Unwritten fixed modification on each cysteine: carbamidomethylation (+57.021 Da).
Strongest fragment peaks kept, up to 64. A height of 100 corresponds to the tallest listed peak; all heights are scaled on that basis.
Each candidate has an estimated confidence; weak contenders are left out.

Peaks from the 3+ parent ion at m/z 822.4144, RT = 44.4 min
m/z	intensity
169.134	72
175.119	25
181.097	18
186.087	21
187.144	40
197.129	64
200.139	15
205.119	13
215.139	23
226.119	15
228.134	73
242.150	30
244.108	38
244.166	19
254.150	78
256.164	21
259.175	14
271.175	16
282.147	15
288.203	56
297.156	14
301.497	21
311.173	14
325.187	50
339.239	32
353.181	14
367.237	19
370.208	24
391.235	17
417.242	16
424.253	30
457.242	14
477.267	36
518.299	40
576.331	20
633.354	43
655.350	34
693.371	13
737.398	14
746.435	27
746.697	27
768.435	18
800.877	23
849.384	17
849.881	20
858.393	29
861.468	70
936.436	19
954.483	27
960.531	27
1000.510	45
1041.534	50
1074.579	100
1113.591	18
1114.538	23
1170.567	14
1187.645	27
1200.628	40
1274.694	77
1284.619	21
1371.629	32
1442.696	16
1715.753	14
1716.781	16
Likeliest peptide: AGVPVGLGVDGTASNESGELHTELR
Match probability: 0.99
PTMs: none | Chemical formula: C103H169N31O39 | Theoretical neutral mass: 2464.2194 Da | Explained intensity: 38% | Backbone bonds with an ion: 18 of 24 | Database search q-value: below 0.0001 | Precursor neutral mass: 2464.221 Da | Order taken from the database: A1-V3, G6-L7, G8-V9, G11-T12, G18-E19
Annotation:
175.119  y1
200.139  a3
228.134  b3
254.150  int(GVP)
271.175  y2-NH3
288.203  y2
325.187  b4
417.242  y3
424.253  b5
518.299  y4
655.350  y5
768.435  y6
800.877  y15(2+)
849.384  y16-H2O(2+)
849.881  y16-NH3(2+)
858.393  y16(2+)
936.436  y18(2+)
954.483  y8
1041.534  y9
1170.567  y10
1284.619  y11
1371.629  y12
1442.696  y13
1715.753  y16

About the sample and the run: Sample organism: Streptomyces peucetius subsp. caesius. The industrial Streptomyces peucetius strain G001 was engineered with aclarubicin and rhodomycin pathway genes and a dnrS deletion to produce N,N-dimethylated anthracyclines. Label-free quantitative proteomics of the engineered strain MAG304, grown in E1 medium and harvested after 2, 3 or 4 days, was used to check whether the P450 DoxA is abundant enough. Enzyme used for proteolysis: trypsin. Acquired on Q Exactive HF with HCD.